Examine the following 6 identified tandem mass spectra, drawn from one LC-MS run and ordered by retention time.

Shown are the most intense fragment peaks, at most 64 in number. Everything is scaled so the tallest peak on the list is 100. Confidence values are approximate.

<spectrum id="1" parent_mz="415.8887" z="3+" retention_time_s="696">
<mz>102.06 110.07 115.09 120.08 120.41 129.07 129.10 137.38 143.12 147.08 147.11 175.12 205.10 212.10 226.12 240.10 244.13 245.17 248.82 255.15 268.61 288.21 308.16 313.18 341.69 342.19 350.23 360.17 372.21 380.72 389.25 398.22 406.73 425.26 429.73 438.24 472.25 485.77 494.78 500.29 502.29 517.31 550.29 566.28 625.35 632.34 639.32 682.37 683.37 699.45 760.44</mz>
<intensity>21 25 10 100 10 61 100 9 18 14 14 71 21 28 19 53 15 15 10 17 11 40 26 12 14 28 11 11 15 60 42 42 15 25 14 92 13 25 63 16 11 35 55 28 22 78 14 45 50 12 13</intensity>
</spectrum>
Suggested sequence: EQLDKDQTLR
Confidence: very high
Lower-ranked matches: none close
Mods: none
Elemental formula: C51H88N16O20
Backbone bonds with an ion: 8 of 9
Assigned peaks: 438.24 y7++, 632.34 y5, 175.12 y1, 494.78 y8++, 380.72 y6++, 550.29 y9-NH3++, 240.10 b2-H2O, 389.25 y3, 288.21 y2, 517.31 y4, 308.16 y5-NH3++, 485.77 y8-H2O++, 102.06 a1, 500.29 y4-NH3, 244.13 internal DK, 372.21 y6-NH3++, 429.73 y7-NH3++, 472.25 internal LDKD, 760.44 y6

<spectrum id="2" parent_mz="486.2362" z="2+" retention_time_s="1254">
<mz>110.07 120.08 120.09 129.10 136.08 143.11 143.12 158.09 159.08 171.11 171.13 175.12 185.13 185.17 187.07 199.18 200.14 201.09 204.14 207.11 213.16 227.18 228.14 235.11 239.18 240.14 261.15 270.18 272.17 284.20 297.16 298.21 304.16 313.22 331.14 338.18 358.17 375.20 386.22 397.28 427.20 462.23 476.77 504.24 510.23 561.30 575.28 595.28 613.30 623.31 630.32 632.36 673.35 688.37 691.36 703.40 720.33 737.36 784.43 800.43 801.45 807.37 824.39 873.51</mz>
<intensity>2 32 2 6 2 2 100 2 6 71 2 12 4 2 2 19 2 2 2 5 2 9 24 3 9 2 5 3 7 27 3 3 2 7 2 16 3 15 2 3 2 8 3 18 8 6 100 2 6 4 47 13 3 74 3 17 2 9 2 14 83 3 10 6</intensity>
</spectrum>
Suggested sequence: FSNLGDYR
Confidence: high
Lower-ranked matches: none close
Mods: none
Elemental formula: C43H62N12O14
Backbone bonds with an ion: 6 of 7
Assigned peaks: 120.08 imm(F), 338.18 y2, 175.12 y1, 824.39 y7, 737.36 y6, 462.23 b4, 510.23 y4, 207.11 a2, 623.31 y5, 807.37 y7-NH3, 235.11 b2, 331.14 b3-H2O, 136.08 imm(Y), 720.33 y6-NH3, 158.09 y1-NH3

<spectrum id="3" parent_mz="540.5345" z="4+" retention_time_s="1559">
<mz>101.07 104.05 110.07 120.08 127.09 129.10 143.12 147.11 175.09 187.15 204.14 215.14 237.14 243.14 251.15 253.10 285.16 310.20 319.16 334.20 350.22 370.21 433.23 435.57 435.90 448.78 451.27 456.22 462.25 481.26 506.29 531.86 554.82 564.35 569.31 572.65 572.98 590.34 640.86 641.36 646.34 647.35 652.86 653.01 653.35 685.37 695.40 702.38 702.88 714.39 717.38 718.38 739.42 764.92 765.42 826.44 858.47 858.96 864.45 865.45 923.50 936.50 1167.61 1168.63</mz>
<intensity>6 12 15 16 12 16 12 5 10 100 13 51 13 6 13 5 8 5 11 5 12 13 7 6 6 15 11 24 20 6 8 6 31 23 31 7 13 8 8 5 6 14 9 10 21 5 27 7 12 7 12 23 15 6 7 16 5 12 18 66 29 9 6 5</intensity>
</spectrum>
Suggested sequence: AMANDKTFTAPDGGALRLPGR
Confidence: high
Lower-ranked matches: none close
Mods: none
Elemental formula: C92H151N29O29S
Backbone bonds with an ion: 8 of 20
Assigned peaks: 554.82 y11++, 120.08 imm(F), 448.78 y9++, 370.21 y11+++, 104.05 imm(M), 175.09 a2, 653.01 y19+++, 506.29 y10++, 640.86 y13++, 590.34 y12++, 714.39 y14++, 765.42 y15++ M+1, 764.92 y15++
Apparently also in the isolation window: TIVHLMPSGILHDGK, 3+, precursor 539.97. Ions: 147.11 y1, 204.14 y2, 215.14 b2, 319.16 y3, 451.27 b4, 456.22 y4, 564.35 b5, 569.31 y5, 695.40 b6, 739.42 y7, 826.44 y8, 923.50 y9, 936.50 b9

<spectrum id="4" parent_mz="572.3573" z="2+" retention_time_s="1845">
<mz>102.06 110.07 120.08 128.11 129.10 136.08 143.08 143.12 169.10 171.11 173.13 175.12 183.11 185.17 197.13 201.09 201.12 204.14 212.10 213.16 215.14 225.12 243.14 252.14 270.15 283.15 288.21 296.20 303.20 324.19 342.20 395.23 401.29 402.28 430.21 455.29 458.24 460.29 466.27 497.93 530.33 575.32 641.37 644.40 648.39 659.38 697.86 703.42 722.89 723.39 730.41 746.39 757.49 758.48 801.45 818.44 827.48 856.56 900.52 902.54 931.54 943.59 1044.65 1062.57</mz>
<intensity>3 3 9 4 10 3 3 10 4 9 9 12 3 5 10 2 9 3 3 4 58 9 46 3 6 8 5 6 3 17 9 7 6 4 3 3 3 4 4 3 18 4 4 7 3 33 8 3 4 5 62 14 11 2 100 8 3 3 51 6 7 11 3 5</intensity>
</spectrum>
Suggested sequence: VTSVLIEVVGK
Confidence: high
Lower-ranked matches: none close
Mods: none
Elemental formula: C52H94N12O16
Backbone bonds with an ion: 7 of 10
Assigned peaks: 757.49 y7, 943.59 y9, 129.10 y1-H2O, 201.12 b2, 173.13 a2, 644.40 y6, 270.15 b3-H2O, 102.06 imm(E), 204.14 y2, 303.20 y3, 1044.65 y10, 183.11 b2-H2O, 856.56 y8
Apparently also in the isolation window: ELVAAEEILR, 2+, precursor 571.83. Ions: 175.12 y1, 243.14 b2, 288.21 y2, 342.20 b3, 401.29 y3, 530.33 y4, 659.38 y5, 730.41 y6, 801.45 y7, 900.52 y8

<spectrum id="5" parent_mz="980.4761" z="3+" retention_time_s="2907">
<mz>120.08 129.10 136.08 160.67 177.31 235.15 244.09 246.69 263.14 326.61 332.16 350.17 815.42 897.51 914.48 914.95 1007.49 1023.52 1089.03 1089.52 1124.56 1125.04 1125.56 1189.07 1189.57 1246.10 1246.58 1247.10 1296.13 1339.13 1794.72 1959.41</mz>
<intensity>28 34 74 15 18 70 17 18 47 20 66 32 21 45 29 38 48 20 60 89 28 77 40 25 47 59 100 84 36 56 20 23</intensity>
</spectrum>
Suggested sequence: VYSVNEAYWSYWDEPTREIVSAFK
Confidence: high
Lower-ranked matches: none close
Mods: none
Elemental formula: C138H191N31O41
Backbone bonds with an ion: 7 of 23
Assigned peaks: 136.08 imm(Y), 235.15 a2, 332.16 b3-H2O, 1089.03 y17++, 1246.10 y20++, 1339.13 y22++, 1007.49 y16++, 263.14 b2, 1189.57 y19++ M+1, 129.10 y1-H2O, 350.17 b3, 120.08 imm(F), 1124.56 y18++, 1189.07 y19++, 244.09 internal NE

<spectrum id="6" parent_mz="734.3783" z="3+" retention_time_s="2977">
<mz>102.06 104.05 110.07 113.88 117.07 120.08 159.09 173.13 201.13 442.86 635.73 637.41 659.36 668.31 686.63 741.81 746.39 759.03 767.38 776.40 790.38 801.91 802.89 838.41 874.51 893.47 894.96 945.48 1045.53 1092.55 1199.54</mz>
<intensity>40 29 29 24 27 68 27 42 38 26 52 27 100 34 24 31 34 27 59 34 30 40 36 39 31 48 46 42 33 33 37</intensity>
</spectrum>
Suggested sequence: [Gln->pyro-Glu]-QAELADRQGALTAFSARAADR
Confidence: high
Lower-ranked matches: none close
Mods: cyclisation to pyroglutamate on the N-terminus
Elemental formula: C92H149N31O32
Backbone bonds with an ion: 6 of 20
Assigned peaks: 659.36 y6, 120.08 imm(F), 767.38 b7, 893.47 y8, 945.48 y18++, 102.06 imm(E), 746.39 y7, 1045.53 y20++

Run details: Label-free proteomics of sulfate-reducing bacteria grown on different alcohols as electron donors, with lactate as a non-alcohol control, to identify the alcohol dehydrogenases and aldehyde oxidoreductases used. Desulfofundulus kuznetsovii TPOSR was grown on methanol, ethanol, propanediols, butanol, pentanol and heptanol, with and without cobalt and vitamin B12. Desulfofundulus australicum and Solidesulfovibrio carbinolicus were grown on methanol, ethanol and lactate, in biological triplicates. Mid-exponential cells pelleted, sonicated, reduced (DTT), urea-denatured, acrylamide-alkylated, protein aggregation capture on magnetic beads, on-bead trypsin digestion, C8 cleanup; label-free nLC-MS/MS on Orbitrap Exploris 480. Conditions of this sample: material: cells; genotype: wild type; treatment: electron donor: methanol; dose: 20 mM; medium: sulfate basal medium with cobalt and vitamin B12; time: mid-exponential phase. Peptides were produced with trypsin as the protease. For these measurements the instrument was Orbitrap Exploris 480 and fragmentation was done by HCD.